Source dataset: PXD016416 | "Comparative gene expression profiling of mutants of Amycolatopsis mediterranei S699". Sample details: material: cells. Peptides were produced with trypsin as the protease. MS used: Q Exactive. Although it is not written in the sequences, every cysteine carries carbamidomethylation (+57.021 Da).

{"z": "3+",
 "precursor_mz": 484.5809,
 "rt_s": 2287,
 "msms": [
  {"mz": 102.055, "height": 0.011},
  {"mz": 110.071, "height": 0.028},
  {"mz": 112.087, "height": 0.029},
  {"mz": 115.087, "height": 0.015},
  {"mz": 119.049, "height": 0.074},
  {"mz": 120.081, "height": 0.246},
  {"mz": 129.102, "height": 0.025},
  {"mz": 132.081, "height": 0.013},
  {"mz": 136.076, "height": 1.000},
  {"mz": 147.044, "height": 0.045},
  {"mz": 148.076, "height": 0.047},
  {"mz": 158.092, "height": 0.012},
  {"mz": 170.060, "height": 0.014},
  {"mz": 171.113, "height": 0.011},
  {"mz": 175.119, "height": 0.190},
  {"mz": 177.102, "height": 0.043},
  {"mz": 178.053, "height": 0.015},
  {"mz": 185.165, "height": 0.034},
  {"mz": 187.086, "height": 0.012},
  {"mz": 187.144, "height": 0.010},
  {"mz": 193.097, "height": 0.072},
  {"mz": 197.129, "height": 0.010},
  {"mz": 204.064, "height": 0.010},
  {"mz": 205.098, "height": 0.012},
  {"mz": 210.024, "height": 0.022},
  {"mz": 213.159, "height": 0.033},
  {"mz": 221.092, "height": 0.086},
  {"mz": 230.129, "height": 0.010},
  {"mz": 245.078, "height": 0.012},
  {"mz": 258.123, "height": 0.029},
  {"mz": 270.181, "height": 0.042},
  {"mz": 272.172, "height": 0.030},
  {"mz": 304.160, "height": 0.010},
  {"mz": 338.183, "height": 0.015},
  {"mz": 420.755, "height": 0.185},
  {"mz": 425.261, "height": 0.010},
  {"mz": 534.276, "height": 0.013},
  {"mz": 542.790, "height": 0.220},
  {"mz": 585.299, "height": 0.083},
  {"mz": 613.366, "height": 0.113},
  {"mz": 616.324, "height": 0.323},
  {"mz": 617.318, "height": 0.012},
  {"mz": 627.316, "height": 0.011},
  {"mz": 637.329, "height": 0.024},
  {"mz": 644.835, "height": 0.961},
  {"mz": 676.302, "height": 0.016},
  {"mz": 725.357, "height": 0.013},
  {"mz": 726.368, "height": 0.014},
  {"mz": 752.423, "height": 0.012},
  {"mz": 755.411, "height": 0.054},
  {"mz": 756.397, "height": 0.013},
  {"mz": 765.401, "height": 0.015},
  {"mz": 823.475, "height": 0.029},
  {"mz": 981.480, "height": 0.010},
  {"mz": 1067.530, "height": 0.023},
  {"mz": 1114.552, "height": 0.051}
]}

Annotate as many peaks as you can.
175.119 y1 +R, 304.160 y2 +E, 613.366 y5 +PVL, 420.755 y7²⁺ +AR, 542.790 y9²⁺ +DE, 616.324 y10²⁺ +F, 644.835 y11²⁺ +G, 221.092 b2 +YG, 158.092 y1-NH3, 823.475 y7-NH3, 534.276 y9-NH3²⁺, 193.097 a2, 726.368 p²⁺, 177.102 int GF-CO, 185.165 int VL-CO, 197.129 int PV, 205.098 int GF, 213.159 int VL, 245.078 int DE, 102.055 imm E, 112.087 imm R-NH3, 120.081 imm F, 136.076 imm Y

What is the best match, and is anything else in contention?
YGFDEARPVLER
Estimated probability: 99%
Lower-ranked matches: n/a

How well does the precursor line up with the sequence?
Since the calculated m/z is 484.5808, the error works out to +0.3 ppm.

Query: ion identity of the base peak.
The ion observed at m/z 136.076 is imm Y. It represents the immonium ion of tyrosine.